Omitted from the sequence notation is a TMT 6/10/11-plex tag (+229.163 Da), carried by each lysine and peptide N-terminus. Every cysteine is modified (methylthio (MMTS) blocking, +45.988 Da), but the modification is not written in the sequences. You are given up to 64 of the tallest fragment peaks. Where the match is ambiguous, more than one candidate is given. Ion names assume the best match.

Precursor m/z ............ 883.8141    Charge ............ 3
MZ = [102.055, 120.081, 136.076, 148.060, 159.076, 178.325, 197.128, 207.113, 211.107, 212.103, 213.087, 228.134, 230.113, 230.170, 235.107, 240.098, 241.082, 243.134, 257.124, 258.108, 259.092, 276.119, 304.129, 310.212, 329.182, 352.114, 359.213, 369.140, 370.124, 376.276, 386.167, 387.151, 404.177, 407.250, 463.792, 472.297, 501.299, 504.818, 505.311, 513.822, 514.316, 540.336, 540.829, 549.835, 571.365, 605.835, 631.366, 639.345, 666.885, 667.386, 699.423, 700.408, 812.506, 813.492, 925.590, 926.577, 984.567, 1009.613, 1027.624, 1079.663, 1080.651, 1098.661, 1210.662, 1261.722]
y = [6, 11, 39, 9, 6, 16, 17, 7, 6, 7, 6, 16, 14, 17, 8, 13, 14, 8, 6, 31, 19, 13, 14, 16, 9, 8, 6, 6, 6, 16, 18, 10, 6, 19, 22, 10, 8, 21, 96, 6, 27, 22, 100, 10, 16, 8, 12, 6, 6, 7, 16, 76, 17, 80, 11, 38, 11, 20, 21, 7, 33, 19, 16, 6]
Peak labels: y1 148.06, y2 276.12, y3 404.18, b1 359.21, b2 472.30, b3 571.37, b4 700.41, b5 813.49, b6 926.58, b7 1027.62, b8 1098.66, b9 1261.72, y2-H2O 258.11, y2-NH3 259.09, y3-H2O 386.17, y3-NH3 387.15, b7-H2O 1009.61, b8-H2O 1080.65, internal AS 159.08, internal AY-CO 207.11, internal TQ-H2O 212.10, internal QV 228.13, internal TQ 230.11, internal AY 235.11, internal EI 243.13, internal QQ 257.12, internal TQV 329.18, imm(E) 102.06, imm(Y) 136.08, whole tag 230.17
Sequence: Q[Deamidated]IVEILTAYASAVGIGTTQVQQE (prob. 99%)
Modifications: deamidation on Q1
Elemental formula: C114[13C]4H194N27[15N]O40
Calculated mass: 2648.4112 Da
Error: +3.5 ppm
Protein match: MICOS complex subunit Mic60 (Immt, Q8CAQ8)
Taxon: Mus musculus
Stretches of unproven order: A10-V20

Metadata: The sample was sourced from Mus musculus. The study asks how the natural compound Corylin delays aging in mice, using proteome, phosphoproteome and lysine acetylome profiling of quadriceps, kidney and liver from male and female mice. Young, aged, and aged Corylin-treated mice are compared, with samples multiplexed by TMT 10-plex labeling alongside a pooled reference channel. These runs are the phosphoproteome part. The proteins were cleaved with trypsin. Mass spectrometer: Orbitrap Fusion Lumos.